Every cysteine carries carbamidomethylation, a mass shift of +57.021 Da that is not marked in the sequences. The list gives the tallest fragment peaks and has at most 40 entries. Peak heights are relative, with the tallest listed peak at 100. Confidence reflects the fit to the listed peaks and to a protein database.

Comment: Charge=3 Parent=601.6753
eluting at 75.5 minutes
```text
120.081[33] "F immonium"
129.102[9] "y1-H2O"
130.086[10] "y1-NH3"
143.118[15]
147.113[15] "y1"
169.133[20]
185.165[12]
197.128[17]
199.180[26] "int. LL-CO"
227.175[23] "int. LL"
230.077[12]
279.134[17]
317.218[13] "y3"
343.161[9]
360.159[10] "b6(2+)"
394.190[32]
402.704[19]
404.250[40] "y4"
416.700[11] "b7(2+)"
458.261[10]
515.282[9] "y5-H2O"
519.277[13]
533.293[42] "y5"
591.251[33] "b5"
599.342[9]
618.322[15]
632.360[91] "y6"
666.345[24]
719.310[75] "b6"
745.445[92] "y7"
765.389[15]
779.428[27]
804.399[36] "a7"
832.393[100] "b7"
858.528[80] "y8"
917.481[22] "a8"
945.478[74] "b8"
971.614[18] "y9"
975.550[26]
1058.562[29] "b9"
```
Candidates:
* GDRFDQLLLLVESGIK [0.90]
Molecular formula: C81H135N21O25; Share of listed intensity explained: 75%; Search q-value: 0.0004; Stretches of unproven order: G1-D5, G14-I15

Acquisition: Taxon: Dehalobacter restrictus. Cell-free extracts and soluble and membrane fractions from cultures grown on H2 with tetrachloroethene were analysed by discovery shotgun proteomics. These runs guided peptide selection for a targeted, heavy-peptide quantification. Proteins were subjected to digestion with trypsin. MS instrument: Orbitrap Exploris 480 | fragmentation: HCD.